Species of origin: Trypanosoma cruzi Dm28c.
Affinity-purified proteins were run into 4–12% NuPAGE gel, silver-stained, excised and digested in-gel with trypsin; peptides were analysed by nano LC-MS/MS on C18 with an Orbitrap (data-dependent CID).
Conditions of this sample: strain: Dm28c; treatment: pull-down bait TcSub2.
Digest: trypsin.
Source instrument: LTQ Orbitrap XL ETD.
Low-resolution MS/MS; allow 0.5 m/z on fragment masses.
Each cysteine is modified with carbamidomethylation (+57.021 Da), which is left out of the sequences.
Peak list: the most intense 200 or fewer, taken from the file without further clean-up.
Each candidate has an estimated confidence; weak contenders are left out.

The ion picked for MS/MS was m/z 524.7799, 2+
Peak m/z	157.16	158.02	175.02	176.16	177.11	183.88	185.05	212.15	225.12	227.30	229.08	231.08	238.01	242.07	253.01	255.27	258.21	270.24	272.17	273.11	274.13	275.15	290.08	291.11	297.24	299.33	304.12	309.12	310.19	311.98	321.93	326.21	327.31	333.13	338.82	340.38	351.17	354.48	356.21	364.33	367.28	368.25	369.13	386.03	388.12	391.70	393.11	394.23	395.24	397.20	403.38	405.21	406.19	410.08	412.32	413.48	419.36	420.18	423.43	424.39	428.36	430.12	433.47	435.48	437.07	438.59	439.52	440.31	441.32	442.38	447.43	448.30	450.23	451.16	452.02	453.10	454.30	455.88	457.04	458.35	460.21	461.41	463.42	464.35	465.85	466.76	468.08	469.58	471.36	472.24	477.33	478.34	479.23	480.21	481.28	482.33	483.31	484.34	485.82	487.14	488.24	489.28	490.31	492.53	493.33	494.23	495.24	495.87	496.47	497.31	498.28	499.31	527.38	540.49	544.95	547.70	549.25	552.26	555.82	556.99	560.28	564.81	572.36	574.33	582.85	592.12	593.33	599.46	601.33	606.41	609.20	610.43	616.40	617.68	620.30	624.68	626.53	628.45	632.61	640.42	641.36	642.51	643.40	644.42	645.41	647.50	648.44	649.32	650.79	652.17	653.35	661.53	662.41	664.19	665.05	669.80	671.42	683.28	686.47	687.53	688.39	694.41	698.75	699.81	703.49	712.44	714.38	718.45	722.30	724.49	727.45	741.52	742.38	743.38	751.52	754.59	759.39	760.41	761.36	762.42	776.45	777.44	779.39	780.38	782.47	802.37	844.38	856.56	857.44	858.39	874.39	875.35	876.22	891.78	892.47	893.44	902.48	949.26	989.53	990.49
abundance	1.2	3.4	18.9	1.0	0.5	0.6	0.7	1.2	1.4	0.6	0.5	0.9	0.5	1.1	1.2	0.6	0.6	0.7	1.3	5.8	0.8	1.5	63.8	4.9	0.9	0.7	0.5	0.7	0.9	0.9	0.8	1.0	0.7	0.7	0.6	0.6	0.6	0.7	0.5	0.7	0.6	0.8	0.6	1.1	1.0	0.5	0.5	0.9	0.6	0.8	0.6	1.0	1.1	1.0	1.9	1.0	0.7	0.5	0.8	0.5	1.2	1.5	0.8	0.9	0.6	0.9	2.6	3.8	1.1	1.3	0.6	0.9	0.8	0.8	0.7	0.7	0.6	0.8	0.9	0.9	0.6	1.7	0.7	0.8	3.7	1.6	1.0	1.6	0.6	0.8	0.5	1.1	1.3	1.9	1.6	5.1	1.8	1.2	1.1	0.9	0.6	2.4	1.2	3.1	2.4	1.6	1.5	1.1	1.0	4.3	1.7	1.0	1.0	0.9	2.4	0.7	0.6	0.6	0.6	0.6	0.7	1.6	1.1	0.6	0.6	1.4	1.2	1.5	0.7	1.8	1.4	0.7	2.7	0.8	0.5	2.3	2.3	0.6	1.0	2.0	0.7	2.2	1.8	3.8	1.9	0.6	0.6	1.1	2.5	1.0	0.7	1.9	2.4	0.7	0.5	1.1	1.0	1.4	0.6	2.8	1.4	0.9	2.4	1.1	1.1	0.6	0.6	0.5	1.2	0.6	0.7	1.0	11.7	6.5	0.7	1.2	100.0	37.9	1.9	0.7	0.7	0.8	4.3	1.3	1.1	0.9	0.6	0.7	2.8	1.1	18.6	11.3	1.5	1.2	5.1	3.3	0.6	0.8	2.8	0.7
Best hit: RLGIGFDDR 0.50; or RLGLGFDDR 0.50
These differ only by I and L, which have the same mass.
Precursor neutral mass: 1047.545 Da
Assignments (top candidate): 759.39 (b_7), 290.08 (y_2), 760.41 (b_7 iso1), 175.02 (y_1), 874.39 (b_8), 742.38 (b_7-17), 875.35 (b_8 iso1), 743.38 (b_7-17 iso1), 273.11 (y_2-17), 892.47 (y_8), 497.31 (b_5), 779.39 (y_7), 644.42 (b_6), 440.31 (b_4), 158.02 (y_1-17), 893.44 (y_8 iso1), 857.44 (b_8-17), 616.40 (a_6), 645.41 (b_6 iso1), 498.28 (b_5 iso1), 780.38 (y_7 iso1), 441.32 (b_4 iso1), 858.39 (b_8-17 iso1)